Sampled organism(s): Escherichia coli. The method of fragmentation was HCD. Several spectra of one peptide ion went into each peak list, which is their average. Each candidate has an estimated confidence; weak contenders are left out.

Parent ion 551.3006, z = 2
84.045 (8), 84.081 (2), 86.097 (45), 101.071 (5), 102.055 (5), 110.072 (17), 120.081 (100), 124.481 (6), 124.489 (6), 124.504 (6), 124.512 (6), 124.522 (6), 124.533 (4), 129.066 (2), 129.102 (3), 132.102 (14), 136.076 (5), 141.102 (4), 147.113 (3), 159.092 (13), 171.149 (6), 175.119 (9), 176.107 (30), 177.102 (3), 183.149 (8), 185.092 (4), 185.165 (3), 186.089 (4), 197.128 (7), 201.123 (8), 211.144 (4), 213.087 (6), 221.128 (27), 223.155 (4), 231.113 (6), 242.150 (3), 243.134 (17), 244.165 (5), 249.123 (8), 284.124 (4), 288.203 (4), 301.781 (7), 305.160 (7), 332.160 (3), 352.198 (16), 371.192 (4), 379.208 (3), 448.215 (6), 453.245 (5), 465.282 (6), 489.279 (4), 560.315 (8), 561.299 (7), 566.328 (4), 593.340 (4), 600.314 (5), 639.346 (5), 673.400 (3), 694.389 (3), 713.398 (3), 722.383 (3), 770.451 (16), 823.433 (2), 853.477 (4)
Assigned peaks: immonium E-H2O at 84.045 | immonium L/I at 86.097 | immonium Q at 101.071 | immonium E at 102.055 | immonium H at 110.072 | immonium F at 120.081 | y1 at 132.102 | a2 at 221.128 | b2-H2O at 231.113 | int(IQ) at 242.150 | y2-H2O at 243.134 | b2 at 249.123 | b3-H2O at 332.160 | int(TIH) at 352.198 | y3-H2O at 371.192 | int(HIQ) at 379.208 | int(TTIH) at 453.245 | int(TIHI) at 465.282 | b5 at 600.314 | y5 at 639.346 | b6 at 713.398 | y7 at 853.477
Ranked matches:
* FTTIHIQEL (near certain)
Modifications: none
Elemental formula: C51H80N12O15
Calculated monoisotopic mass: 1100.5866 Da
Cleavages seen: 5 of 8
From protein: DNA-directed RNA polymerase subunit beta (rpoB, P0A8V2)
Stretches of unproven order: F1-T2, T3-I4, Q7-E8